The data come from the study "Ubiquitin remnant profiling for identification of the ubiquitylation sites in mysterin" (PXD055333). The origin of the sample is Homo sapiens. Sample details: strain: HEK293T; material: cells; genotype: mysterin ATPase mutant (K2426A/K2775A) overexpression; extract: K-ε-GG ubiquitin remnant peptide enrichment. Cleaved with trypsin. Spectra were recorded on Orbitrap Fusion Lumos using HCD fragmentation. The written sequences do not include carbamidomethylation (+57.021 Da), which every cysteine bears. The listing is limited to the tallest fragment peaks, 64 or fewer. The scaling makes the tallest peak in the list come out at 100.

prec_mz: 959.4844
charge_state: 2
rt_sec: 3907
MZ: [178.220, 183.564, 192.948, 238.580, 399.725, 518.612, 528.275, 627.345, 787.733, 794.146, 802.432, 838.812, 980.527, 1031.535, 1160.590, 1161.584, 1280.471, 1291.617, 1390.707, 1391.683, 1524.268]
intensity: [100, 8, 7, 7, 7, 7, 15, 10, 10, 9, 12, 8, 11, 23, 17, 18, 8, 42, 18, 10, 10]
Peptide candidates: {"GLDK(gg)VMETQAQVDELK": 0.90}
Molecular formula: C80H136N22O30S | Theoretical neutral mass: 1916.9513 Da | Precursor mass error: +1.5 ppm | Explained intensity: 43% | Bonds covered: 5 of 15 | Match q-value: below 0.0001 | Protein's organism: Homo sapiens
Peak labels:
802.432  y(7)
1031.535  y(9)
1160.590  y(10)
1291.617  y(11)
1390.707  y(12)
528.275  b(4)
627.345  b(5)
1161.584  y(10) iso1